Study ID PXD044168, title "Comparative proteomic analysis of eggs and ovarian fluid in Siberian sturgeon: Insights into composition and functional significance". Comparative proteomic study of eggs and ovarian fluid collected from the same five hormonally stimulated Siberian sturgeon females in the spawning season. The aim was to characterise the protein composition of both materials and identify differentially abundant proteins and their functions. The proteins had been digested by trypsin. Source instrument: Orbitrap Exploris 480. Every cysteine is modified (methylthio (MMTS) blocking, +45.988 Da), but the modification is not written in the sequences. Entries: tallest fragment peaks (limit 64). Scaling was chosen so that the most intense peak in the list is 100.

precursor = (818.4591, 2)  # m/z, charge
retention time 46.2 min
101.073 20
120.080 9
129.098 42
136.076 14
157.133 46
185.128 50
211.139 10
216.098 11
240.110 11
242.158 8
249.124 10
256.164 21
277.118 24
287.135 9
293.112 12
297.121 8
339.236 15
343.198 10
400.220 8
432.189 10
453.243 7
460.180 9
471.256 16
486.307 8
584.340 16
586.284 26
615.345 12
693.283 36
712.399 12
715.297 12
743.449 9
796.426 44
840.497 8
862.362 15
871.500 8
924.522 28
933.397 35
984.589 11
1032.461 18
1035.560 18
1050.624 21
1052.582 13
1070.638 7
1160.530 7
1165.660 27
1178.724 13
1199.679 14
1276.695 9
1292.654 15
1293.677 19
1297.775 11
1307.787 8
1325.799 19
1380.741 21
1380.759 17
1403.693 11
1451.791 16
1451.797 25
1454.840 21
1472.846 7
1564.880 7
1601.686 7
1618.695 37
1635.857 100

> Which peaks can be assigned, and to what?
mz,ion
586.284,y4
796.426,y6 +PI
924.522,y7 +K
1052.582,y8 +Q
1165.660,y9 +L
1380.759,y11 +SQ
1451.791,y12 +A
1564.880,y13 +L
185.128,b2 +AL
256.164,b3 +A
343.198,b4 +S
471.256,b5 +Q
584.340,b6 +L
712.399,b7 +Q
840.497,b8 +K
1050.624,b10 +PI
1178.724,b11 +K
1325.799,b12 +F
1454.840,b13 +E
293.112,y2-H2O
1035.560,y8-NH3
1276.695,y10-NH3
453.243,b5-H2O
1307.787,b12-H2O
157.133,a2
216.098,internal-SQ
249.124,internal-FE-CO
277.118,internal-FE
287.135,internal-ASQ
400.220,internal-LASQ
486.307,internal-PIKF
120.080,immonium F
136.076,immonium Y

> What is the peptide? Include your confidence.
ALASQLQKPIKFEY 0.99

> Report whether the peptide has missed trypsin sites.
After K11; 1 in total.